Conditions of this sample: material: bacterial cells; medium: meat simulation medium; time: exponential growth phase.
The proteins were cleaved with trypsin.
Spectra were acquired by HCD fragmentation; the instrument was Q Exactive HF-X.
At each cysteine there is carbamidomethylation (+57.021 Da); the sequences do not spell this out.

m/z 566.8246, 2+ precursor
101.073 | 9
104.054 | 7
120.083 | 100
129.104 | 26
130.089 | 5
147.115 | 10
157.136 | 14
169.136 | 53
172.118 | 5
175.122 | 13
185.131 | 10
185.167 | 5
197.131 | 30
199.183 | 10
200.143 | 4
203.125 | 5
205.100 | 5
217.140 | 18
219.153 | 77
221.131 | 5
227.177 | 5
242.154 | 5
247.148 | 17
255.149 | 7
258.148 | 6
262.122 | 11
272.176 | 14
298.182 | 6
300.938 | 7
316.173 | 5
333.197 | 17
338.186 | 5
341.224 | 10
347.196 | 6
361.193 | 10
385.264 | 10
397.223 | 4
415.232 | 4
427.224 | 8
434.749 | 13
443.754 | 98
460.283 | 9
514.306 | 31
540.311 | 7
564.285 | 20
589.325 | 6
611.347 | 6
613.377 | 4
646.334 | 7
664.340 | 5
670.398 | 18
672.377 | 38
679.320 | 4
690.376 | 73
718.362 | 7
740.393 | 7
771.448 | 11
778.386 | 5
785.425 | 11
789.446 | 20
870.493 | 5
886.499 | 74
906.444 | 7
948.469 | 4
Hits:
  FVPVTELAEK [near certain]
Formula: C53H85N11O16
Precursor mass error: +15.1 ppm
Backbone bonds with an ion: 7 of 9
Source protein: Peptide methionine sulfoxide reductase MsrB (msrB, A0A1D2L049)
Protein's organism: Brochothrix thermosphacta
Measured neutral mass: 1131.635 Da
Annotated peaks:
m/z 120.083: imm. F
m/z 129.104: y1-H2O
m/z 130.089: y1-NH3
m/z 147.115: y1
m/z 169.136: int. VP-CO
m/z 197.131: int. VP
m/z 219.153: a2
m/z 247.148: b2
m/z 258.148: y2-H2O
m/z 298.182: int. PVT
m/z 347.196: y3
m/z 427.224: int. PVTE
m/z 434.749: y8-H2O 2+
m/z 443.754: y8 2+
m/z 460.283: y4
m/z 540.311: int. PVTEL
m/z 589.325: y5
m/z 611.347: int. PVTELA
m/z 690.376: y6
m/z 789.446: y7
m/z 886.499: y8
Looks chimeric with: AIMVASYHQL, charge 2, m/z 566.80; its peaks: b2 185.131, b3 316.173, y3 397.223, y6 718.362, y8 948.469